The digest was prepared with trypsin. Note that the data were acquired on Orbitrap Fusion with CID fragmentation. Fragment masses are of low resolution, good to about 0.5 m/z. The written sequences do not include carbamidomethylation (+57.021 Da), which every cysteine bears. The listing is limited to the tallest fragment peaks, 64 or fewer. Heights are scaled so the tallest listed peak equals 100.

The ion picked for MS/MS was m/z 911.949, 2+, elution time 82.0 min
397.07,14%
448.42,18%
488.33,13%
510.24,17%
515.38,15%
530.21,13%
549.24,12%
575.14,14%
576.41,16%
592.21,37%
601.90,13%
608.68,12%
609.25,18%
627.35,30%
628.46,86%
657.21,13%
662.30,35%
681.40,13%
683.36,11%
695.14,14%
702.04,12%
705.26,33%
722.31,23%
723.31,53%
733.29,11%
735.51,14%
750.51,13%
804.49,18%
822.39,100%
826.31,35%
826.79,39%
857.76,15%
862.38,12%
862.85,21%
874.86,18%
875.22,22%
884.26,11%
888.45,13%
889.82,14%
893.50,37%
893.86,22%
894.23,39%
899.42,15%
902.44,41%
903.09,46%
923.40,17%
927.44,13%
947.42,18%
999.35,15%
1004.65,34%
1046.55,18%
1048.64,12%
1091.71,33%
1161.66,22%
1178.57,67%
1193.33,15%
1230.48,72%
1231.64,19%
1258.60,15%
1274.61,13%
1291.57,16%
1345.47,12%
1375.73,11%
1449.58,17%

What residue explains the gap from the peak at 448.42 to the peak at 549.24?
Difference 100.82, in line with threonine (T) (residue mass 101.05).

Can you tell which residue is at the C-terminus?
That is arginine (R).

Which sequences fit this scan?
  GAGTSSALSSNEVLTMAAR (99%)

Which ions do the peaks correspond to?
448.42 y4, 549.24 y5, 627.35 b8-H2O, 662.30 y6, 903.09 p-H2O++, 1004.65 y9, 1091.71 y10, 1161.66 b13, 1178.57 y11, 1274.61 b14, 1291.57 y12, 1375.73 b15

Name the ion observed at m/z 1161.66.
m/z 1161.66 is due to b13, that is, the first 13 residues (GAGTSSALSSNEV), charge 1+.